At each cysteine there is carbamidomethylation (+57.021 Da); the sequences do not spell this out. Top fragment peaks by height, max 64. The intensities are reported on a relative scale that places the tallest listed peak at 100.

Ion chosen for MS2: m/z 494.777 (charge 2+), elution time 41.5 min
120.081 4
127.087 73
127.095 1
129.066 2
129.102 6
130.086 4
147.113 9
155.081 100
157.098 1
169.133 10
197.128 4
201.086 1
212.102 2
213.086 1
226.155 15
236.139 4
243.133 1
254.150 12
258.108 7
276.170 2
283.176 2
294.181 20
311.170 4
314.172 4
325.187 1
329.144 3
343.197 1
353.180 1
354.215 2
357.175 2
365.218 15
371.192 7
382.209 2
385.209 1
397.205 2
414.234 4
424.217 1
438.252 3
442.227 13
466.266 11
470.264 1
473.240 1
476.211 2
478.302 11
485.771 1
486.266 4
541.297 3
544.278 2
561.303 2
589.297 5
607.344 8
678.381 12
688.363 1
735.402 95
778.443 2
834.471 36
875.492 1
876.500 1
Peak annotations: imm F = 120.081, a2 = 127.087, internal-GA = 129.066, y1-H2O = 129.102, y1-NH3 = 130.086, y1 = 147.113, b2 = 155.081, internal-VG = 157.098, internal-PV-CO = 169.133, internal-PV = 197.128, internal-AE = 201.086, a3 = 226.155, b3-H2O = 236.139, internal-EL = 243.133, b3 = 254.150, internal-GAE = 258.108, y2-H2O = 276.170, a4 = 283.176, y2 = 294.181, b4 = 311.170, internal-AEL = 314.172, internal-PVGA = 325.187, a5 = 354.215, internal-VGAE = 357.175, y3 = 365.218, internal-GAEL = 371.192, b5 = 382.209, internal-AELA = 385.209, y9++ = 466.266, y4 = 478.302, parent-H2O++ = 485.771, parent-NH3++ = 486.266, y5 = 607.344, y6 = 678.381, y7 = 735.402, y8 = 834.471
Possible identities:
  GPVGAELAFK - secure, 99%
Modified residues: none; Calculated mass: 987.5389 Da; Share of listed intensity explained: 90%; Precursor neutral mass: 987.539 Da; Order taken from the database: none

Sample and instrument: Sample details: run type: standard; material: synthetic tryptic peptide pool. How were the spectra acquired? On Orbitrap Fusion ETD, using HCD. Origin: chemical peptide synthesis.